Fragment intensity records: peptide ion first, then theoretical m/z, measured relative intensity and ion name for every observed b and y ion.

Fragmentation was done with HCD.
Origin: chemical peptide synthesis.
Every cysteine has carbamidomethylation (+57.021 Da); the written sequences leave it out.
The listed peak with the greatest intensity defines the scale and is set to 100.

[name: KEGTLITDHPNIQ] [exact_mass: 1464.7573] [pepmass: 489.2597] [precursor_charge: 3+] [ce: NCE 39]
           peak_mz Relative intensity         Annotation
--------------------------------------------------------
           147.076                100                 y1
           258.145                 14                 b2
           260.160                 10                 y2
           315.166                  6                 b3
           321.695                  1              b6 2+
           374.203                  1                 y3
           416.214                  9                 b4
           471.256                 11                 y4
           498.261                 12              b9 2+
           529.298                 28                 b5
           546.788                  2             b10 2+
           603.809                 13             b11 2+
           604.817                  2             y11 2+
           608.315                  1                 y5
           642.382                  7                 b6
           723.342                  1                 y6
           743.430                  2                 b7
           824.390                  4                 y7
           858.457                 17                 b8
           995.516                 16                 b9
          1206.611                  1                b11
END

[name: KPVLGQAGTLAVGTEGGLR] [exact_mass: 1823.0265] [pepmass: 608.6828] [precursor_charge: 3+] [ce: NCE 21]
           peak_mz Relative intensity         Annotation
--------------------------------------------------------
           175.119                  2                 y1
           288.203                  1                 y2
           316.672                  3              y6 2+
           325.223                  2                 b3
           345.182                  2              y7 2+
           345.224                  3                 y3
           394.717                 15              y8 2+
           402.246                 17                 y4
           426.751                  5              b9 2+
           430.235                  6              y9 2+
           438.307                  3                 b4
           483.293                 18             b10 2+
           486.777                  4             y10 2+
           518.811                 43             b11 2+
           531.289                 11                 y5
           537.301                  1             y11 2+
           568.345                 26             b12 2+
           596.856                  8             b13 2+
           623.388                  3                 b6
           632.336                 21                 y6
           647.380                  3             b14 2+
           689.358                100                 y7
           693.870                  1             y15 2+
           694.425                  3                 b7
           711.901                  3             b15 2+
           740.412                  1             b16 2+
           751.446                  2                 b8
           768.923                  1             b17 2+
           788.426                 38                 y8
           852.494                  9                 b9
           859.463                 21                 y9
           965.578                  8                b10
           972.547                  2                y10
          1036.615                 19                b11
          1135.683                  2                b12
          1192.705                  1                b13
END

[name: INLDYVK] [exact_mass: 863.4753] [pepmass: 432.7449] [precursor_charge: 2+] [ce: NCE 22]
           peak_mz Relative intensity         Annotation
--------------------------------------------------------
           147.113                 15                 y1
           228.134                 49                 b2
           246.181                  5                 y2
           341.218                  4                 b3
           376.203                  3              y6 2+
           409.245                  8                 y3
           456.245                  3                 b4
           524.271                 22                 y4
           637.356                 92                 y5
           751.398                100                 y6
END

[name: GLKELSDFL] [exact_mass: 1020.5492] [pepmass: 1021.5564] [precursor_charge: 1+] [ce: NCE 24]
           peak_mz Relative intensity         Annotation
--------------------------------------------------------
           299.208                  7                 b3
           428.250                 24                 b4
           541.334                 48                 b5
           594.313                  4                 y5
           628.366                 21                 b6
           723.356                 11                 y6
           743.393                 66                 b7
           851.451                 17                 y7
           890.462                100                 b8
END

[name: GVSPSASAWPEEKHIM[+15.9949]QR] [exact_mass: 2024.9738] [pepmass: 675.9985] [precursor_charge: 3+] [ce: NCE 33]
           peak_mz Relative intensity         Annotation
--------------------------------------------------------
           157.097                 91                 b2
           175.119                 40                 y1
           244.129                 33                 b3
           350.682                 18              y5 2+
           479.250                 28              y7 2+
           592.298                100              y9 2+
           685.338                 38             y10 2+
           700.356                 37                 y5
           732.349                 13             b14 2+
           764.372                 37             y12 2+
           799.891                 44             y13 2+
           843.400                 61                 b9
           843.407                 61             y14 2+
           891.933                 34             y15 2+
           935.449                 14             y16 2+
          1183.589                 80                 y9
END

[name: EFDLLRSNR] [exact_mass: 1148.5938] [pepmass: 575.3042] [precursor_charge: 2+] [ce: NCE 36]
           peak_mz Relative intensity         Annotation
--------------------------------------------------------
           175.119                 26                 y1
           266.651                  2              y4 2+
           277.118                  4                 b2
           289.162                  4                 y2
           323.193                  3              y5 2+
           376.194                 24                 y3
           379.735                100              y6 2+
           392.145                 12                 b3
           437.249                  9              y7 2+
           505.229                  3                 b4
           510.783                 32              y8 2+
           532.295                  1                 y4
           645.379                  2                 y5
           758.463                  1                 y6
           774.414                  4                 b6
           861.446                  2                 b7
           873.490                  2                 y7
           975.489                 11                 b8
END

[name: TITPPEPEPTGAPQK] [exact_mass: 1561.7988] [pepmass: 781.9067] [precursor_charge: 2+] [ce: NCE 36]
           peak_mz Relative intensity         Annotation
--------------------------------------------------------
           147.113                 17                 y1
           215.139                 57                 b2
           316.187                 13                 b3
           349.695                  5              y7 2+
           372.224                 85                 y3
           443.261                  9                 y4
           462.743                 13              y9 2+
           500.283                 11                 y5
           575.791                 10             y11 2+
           624.317                100             y12 2+
           698.383                 67                 y7
           827.426                  5                 y8
           924.479                 85                 y9
          1053.521                  9                y10
          1150.574                 43                y11
          1247.627                 30                y12
END

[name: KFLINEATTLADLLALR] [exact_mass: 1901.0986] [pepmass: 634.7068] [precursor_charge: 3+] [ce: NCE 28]
           peak_mz Relative intensity         Annotation
--------------------------------------------------------
           175.119                 10                 y1
           288.203                 16                 y2
           359.240                 52                 y3
           389.255                  7                 b3
           472.324                 58                 y4
           502.339                  7                 b4
           509.782                  6              b9 2+
           566.324                  7             b10 2+
           585.408                 32                 y5
           601.843                  7             b11 2+
           616.382                  5                 b5
           659.356                 19             b12 2+
           700.435                 70                 y6
           745.424                 12                 b6
           771.472                100                 y7
           816.461                 14                 b7
           884.556                 26                 y8
           917.509                 13                 b8
           985.604                 13                 y9
          1018.557                 31                 b9
          1317.705                 11                b12
END